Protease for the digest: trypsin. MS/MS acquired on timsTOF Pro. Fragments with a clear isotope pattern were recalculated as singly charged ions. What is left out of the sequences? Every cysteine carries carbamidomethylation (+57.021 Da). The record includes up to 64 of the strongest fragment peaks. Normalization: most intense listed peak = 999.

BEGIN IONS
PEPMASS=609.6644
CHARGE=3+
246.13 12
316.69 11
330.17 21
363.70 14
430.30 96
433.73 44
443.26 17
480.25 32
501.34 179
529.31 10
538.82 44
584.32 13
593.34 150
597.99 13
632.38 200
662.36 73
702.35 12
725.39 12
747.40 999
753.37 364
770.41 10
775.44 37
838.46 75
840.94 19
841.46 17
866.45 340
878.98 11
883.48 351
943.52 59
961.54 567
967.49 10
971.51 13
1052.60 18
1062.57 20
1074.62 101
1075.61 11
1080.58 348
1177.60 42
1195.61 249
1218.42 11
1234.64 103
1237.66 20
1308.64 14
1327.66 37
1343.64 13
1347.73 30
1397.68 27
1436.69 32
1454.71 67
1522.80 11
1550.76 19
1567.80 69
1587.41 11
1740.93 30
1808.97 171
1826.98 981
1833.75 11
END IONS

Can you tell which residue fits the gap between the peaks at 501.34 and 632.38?
Observed 131.04, residue mass 131.04, matched to methionine (M).

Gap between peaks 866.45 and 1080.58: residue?
Between the peaks lies a gap of 214.13, matching lysine (K) with hydroxyisobutyrylation, for which the residue mass is 214.13.

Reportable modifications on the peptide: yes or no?
Yes: hydroxyisobutyrylation on K9.

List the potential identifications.
1. AGTHILCIK(hib)DMAGLLK (good)

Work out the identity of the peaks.
y7 at 747.40 | p at 1826.98 | y8 at 961.54 | b7 at 753.37 | b9 at 1080.58 | b8 at 866.45 | b10 at 1195.61 | y6 at 632.38 | y5 at 501.34 | b6 at 593.34 | y10 at 1234.64 | y9 at 1074.62 | y4 at 430.30 | a8 at 838.46 | b14 at 1567.80 | b13 at 1454.71 | y8-H2O at 943.52 | b8²⁺ at 433.73 | b10-H2O at 1177.60 | b13-H2O at 1436.69 | b5 at 480.25 | y11 at 1347.73 | b12 at 1397.68 | int. K(hib)D at 330.17 | b9-H2O at 1062.57 | b15²⁺ at 840.94 | b14-NH3 at 1550.76 | y14-NH3²⁺ at 841.46 | b11-H2O at 1308.64 | y6²⁺ at 316.69

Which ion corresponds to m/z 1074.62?
At m/z 1074.62: y9, corresponding to the last 9 residues (IKDMAGLLK), charge 1+.